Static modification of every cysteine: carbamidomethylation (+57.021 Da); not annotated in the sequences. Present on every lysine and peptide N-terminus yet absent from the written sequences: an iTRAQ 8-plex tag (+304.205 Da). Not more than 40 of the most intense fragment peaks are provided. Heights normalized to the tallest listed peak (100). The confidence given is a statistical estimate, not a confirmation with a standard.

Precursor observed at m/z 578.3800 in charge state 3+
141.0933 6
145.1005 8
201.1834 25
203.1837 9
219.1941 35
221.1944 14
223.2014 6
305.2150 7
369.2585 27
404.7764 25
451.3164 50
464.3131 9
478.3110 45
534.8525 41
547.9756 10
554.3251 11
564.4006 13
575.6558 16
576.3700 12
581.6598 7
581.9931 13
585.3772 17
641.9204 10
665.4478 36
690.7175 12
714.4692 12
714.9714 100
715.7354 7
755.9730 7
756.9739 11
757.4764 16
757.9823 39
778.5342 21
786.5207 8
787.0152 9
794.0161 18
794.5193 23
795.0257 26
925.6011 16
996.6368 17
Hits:
1. KAFITIK (prob. 0.99)
Calculated monoisotopic mass: 1732.1379 Da | Precursor mass error: -11.4 ppm | Intensity explained: 42% | Neutral mass: 1732.118 Da
Fragment matches:
141.0933 6 n/a
145.1005 8 n/a
201.1834 25 n/a
203.1837 9 n/a
219.1941 35 n/a
221.1944 14 n/a
223.2014 6 n/a
305.2150 7 whole tag
369.2585 27 b1^2+
404.7764 25 b2^2+
451.3164 50 y1
464.3131 9 n/a
478.3110 45 b3^2+
534.8525 41 b4^2+
547.9756 10 n/a
554.3251 11 n/a
564.4006 13 y2
575.6558 16 n/a
576.3700 12 b5-H2O^2+
581.6598 7 n/a
581.9931 13 n/a
585.3772 17 b5^2+
641.9204 10 b6^2+
665.4478 36 y3
690.7175 12 n/a
714.4692 12 n/a
714.9714 100 n/a
715.7354 7 n/a
755.9730 7 n/a
756.9739 11 n/a
757.4764 16 n/a
757.9823 39 n/a
778.5342 21 y4
786.5207 8 n/a
787.0152 9 n/a
794.0161 18 n/a
794.5193 23 n/a
795.0257 26 n/a
925.6011 16 y5
996.6368 17 y6

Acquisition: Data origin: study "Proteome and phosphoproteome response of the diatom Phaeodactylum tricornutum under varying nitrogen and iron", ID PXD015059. Organism(s): Phaeodactylum tricornutum. The sample: material: cells; fraction: fraction 2. Instrument for these spectra: LTQ Orbitrap Velos.